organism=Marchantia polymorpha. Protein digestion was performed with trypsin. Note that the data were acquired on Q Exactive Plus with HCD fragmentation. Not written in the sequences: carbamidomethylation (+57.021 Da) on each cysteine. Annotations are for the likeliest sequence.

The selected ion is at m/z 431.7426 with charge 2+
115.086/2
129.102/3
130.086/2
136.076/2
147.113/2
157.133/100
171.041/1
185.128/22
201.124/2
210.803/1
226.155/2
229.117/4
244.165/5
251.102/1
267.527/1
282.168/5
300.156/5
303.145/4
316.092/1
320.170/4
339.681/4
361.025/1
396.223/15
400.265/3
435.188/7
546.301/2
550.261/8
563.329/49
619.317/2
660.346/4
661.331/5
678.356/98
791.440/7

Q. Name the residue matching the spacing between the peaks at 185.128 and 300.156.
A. Difference 115.028, in line with aspartate (D) (residue mass 115.027).

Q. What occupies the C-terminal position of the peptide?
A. K (lysine).

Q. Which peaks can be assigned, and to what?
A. y1 (147.113), y2 (244.165), y3 (400.265), y4 (563.329), y4++ (282.168), y5 (678.356), y5++ (339.681), y6 (791.440), y6++ (396.223), b2 (185.128), b3 (300.156), b5 (619.317), y1-H2O (129.102), y1-NH3 (130.086), y2-H2O (226.155), y4-NH3 (546.301), y5-H2O (660.346), y5-NH3 (661.331), a2 (157.133), int(LD-CO) (201.124), int(LD) (229.117), int(YR) (320.170), imm(Y) (136.076)

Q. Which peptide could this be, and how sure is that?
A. ALDYRPK (0.99)

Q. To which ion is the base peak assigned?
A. m/z 157.133 is identified as a2, representing the first 2 residues (AL), charge 1+, minus CO.